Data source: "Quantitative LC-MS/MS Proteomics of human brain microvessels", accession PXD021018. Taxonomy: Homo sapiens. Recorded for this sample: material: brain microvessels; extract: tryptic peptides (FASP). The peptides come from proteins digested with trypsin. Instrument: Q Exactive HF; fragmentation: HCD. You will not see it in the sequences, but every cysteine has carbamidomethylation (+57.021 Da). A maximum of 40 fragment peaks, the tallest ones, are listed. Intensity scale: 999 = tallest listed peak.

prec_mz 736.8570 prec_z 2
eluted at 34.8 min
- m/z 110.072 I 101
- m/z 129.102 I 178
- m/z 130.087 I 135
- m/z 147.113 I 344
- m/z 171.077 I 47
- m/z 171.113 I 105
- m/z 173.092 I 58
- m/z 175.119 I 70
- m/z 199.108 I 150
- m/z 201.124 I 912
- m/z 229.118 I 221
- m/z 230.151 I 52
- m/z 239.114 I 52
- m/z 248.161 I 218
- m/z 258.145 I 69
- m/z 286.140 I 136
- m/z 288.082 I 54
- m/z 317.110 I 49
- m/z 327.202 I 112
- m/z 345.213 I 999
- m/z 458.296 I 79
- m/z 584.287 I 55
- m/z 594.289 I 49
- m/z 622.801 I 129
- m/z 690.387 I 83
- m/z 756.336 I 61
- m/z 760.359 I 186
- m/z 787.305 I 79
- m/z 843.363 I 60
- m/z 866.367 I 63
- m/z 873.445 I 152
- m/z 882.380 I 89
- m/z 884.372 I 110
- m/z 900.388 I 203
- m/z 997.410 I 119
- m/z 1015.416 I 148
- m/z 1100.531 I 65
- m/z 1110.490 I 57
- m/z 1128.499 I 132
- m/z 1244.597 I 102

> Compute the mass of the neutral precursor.
Neutral mass: 1471.699 Da; formula: (m/z − 1.00728) × 2.

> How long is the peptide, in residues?
Number of residues: 14.

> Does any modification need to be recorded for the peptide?
No, nothing to report.

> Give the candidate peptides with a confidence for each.
DLGSGDTHTMIPTK (prob. 0.99)

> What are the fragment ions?
y1+ +K 147.11, y2+ +T 248.16, y3+ +P 345.21, y4+ +I 458.30, y6+ +TM 690.39, y10+ 1100.53, y11++ +S 594.29, y12+ +G 1244.60, y12++ 622.80, b2+ +DL 229.12, b3+ +G 286.14, b9+ 884.37, b10+ +M 1015.42, b11+ +I 1128.50, y1-H2O+ 129.10, y1-NH3+ 130.09, y2-H2O+ 230.15, y3-H2O+ 327.20, b9-H2O+ 866.37, b10-H2O+ 997.41, b11-H2O+ 1110.49, a2+ 201.12, a3+ 258.15, int. LG 171.11, int. PT 199.11, int. TH 239.11, int. GSGD 317.11, immonium H 110.07

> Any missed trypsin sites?
No.

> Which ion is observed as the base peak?
m/z 345.213 is due to y3+, that is, the last 3 residues (PTK), charge 1+.